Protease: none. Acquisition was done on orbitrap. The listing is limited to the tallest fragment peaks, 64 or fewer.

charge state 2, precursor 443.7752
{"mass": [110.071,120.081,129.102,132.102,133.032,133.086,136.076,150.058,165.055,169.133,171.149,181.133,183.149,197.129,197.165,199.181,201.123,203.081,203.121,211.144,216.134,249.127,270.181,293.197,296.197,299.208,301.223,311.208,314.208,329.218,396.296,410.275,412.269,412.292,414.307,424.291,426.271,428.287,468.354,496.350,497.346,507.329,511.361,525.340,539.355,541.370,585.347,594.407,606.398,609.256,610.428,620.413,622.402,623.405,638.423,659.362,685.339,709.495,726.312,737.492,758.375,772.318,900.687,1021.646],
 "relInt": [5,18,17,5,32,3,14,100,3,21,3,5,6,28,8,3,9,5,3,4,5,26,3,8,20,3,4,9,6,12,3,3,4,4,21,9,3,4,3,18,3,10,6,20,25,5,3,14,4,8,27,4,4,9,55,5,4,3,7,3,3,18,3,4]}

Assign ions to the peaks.
150.058 [y1]; 249.127 [y2]; 216.134 [b2]; 329.218 [b3]; 539.355 [b5]; 270.181 [b5++]; 638.423 [b6]; 737.492 [b7]; 311.208 [b3-H2O]; 424.291 [b4-H2O]; 620.413 [b6-H2O]; 301.223 [a3]; 511.361 [a5]; 610.428 [a6]; 709.495 [a7]; 296.197 [int(PVV)]; 314.208 [int(SII)]

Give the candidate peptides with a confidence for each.
KSIIPVVM (prob. 98%)